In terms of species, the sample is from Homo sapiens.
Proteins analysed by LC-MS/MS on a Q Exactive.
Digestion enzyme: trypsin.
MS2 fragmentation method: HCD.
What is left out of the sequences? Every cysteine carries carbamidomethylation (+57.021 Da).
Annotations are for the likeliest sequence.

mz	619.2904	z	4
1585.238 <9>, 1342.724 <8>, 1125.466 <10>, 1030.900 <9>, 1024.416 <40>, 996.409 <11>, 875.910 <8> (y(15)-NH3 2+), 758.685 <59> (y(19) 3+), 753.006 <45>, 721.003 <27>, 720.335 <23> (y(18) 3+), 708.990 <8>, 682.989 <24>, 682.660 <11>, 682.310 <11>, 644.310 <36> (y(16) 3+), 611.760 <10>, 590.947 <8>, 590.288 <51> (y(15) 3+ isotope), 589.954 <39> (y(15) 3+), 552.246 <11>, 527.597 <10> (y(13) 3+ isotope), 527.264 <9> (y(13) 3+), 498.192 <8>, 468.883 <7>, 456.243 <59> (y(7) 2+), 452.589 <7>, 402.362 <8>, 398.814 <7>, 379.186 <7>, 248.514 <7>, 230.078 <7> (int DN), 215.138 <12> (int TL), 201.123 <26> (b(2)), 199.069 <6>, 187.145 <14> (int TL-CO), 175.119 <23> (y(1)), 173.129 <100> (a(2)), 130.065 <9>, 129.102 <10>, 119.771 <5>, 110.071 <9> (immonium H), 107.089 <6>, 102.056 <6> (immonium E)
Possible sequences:
  SLDNNYSTPNERGDHNRTLDR (0.90)
Monoisotopic mass: 2473.1330 Da
Precursor error: -0.2 ppm
Bonds covered: 7 of 20
Protein match: Catenin delta-1 (CTNND1, O60716)
Residues: 899-919
Taxon: Homo sapiens
Order not shown by the fragments: S1-L2, S7-T8, P9-D14, H15-D20